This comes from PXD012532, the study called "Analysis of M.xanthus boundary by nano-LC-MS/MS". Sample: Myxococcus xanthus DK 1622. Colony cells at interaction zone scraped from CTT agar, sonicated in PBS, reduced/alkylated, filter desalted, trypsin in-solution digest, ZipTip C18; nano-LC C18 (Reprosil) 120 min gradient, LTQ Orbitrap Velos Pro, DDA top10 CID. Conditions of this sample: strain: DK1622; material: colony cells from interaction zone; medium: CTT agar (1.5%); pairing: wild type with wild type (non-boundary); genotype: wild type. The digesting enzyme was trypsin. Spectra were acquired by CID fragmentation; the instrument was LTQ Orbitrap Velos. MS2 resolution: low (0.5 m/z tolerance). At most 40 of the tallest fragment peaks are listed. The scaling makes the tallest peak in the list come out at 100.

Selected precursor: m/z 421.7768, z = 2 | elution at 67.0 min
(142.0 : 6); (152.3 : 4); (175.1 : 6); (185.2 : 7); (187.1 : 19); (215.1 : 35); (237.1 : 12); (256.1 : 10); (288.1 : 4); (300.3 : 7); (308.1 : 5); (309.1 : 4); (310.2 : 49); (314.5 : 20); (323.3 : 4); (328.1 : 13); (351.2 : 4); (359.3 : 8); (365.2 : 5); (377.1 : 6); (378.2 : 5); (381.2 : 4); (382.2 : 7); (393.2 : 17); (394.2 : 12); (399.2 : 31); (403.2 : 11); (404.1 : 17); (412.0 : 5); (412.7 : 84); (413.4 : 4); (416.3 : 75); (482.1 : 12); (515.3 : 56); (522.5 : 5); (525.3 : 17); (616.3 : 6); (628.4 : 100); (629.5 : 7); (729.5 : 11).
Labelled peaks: 175.1 y1 | 187.1 a2 | 215.1 b2 | 288.1 y2 | 300.3 a3 | 310.2 b3-H2O | 328.1 b3 | 359.3 y3 | 412.7 parent-H2O^2 | 416.3 y4 | 515.3 y5 | 628.4 y6 | 629.5 y6 M+1 | 729.5 y7
Peptide: LTLVGALR
ID confidence: 0.99
Theoretical neutral mass: 841.5385 Da; Error: +0.6 ppm; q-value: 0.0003; Protein match: TonB-dependent receptor (MXAN_4746, Q1D365); Protein's organism: Myxococcus xanthus